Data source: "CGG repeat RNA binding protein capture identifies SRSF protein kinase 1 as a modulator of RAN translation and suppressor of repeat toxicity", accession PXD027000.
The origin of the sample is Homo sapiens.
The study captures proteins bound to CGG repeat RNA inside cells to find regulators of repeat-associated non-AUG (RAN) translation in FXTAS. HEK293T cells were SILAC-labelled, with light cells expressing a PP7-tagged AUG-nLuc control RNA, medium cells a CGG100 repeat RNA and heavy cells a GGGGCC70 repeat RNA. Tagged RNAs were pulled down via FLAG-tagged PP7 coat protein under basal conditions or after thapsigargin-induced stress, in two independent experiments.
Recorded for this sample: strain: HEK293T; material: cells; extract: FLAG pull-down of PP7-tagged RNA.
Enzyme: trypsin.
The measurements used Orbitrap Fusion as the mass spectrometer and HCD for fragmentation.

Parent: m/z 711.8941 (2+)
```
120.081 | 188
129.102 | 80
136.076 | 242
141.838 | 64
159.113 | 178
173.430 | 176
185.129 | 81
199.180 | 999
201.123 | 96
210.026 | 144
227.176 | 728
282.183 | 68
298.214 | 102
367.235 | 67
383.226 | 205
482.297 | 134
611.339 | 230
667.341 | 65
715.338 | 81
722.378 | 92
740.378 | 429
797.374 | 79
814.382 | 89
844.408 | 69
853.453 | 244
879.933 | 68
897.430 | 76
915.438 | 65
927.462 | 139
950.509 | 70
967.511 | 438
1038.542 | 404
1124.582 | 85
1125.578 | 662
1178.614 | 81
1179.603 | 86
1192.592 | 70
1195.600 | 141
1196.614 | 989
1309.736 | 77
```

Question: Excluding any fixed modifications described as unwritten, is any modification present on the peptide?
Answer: Reportable modification: yes; a SILAC label on K13.

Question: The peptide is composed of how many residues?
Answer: It contains 13 residues.

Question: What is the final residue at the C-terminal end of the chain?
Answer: That is lysine (K).

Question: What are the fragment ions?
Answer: {"y(2)": 282.18, "y(3)": 383.23, "y(4)": 482.30, "y(5)": 611.34, "y(6)": 740.38, "y(7)": 853.45, "y(8)": 967.51, "y(9)": 1038.54, "y(10)": 1125.58, "y(11)": 1196.61, "b(2)": 227.18, "b(3)": 298.21, "y(6)-H2O": 722.38, "y(11)-H2O": 1178.61, "y(11)-NH3": 1179.60, "b(4)-H2O": 367.24, "b(11)-NH3": 1124.58, "a(2)": 199.18, "internal LA": 185.13, "internal VT": 201.12}

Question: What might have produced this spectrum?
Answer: LLASANLEEVTMK[+4.0251] (prob. 0.99)

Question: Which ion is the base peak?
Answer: The signal at m/z 199.180 is annotated a(2): the first 2 residues (LL), charge 1+, minus CO.

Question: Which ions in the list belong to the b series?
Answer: b2 and b3.

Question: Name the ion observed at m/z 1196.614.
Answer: The m/z 1196.614 peak is y(11), meaning the last 11 residues (ASANLEEVTMK), charge 1+.

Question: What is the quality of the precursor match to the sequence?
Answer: The theoretical value, m/z 711.8942, yields a relative error of -0.1 ppm.